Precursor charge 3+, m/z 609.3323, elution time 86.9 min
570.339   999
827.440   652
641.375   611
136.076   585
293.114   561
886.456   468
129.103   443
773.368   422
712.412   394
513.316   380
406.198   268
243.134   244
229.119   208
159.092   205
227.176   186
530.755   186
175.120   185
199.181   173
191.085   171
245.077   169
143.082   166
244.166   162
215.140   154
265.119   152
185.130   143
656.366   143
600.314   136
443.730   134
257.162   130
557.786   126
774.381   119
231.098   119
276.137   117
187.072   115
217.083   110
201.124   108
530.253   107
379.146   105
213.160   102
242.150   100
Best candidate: TEKVDAELLDAAGPQLR
P(correct): 0.99
Mods: none
Elemental formula: C78H132N22O28
Calculated monoisotopic mass: 1824.9581 Da
Matched intensity: 60%
Protein: Glyoxylate reductase/hydroxypyruvate reductase (NEMVEDRAFT_v1g159915, A7RL06)
Species: Nematostella vectensis
Annotation:
143.082  internal-AA
175.120  y1
187.072  internal-DA
199.181  internal-LL-CO
201.124  internal-LD-CO
215.140  internal-EL-CO
227.176  internal-LL
229.119  internal-LD
231.098  b2
242.150  internal-QL
243.134  internal-EL
257.162  y4^2
443.730  b8^2
513.316  y4
557.786  b10^2
570.339  y5
641.375  y6
712.412  y7
773.368  b7
827.440  y8
886.456  b8

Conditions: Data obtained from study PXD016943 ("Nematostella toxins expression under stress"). Sample species: Nematostella vectensis. Sample details: material: whole polyps (3 females pooled); strain: North Carolina population; treatment: control (20 °C, normal conditions). The proteins underwent trypsin digestion. Acquisition: HCD on Q Exactive.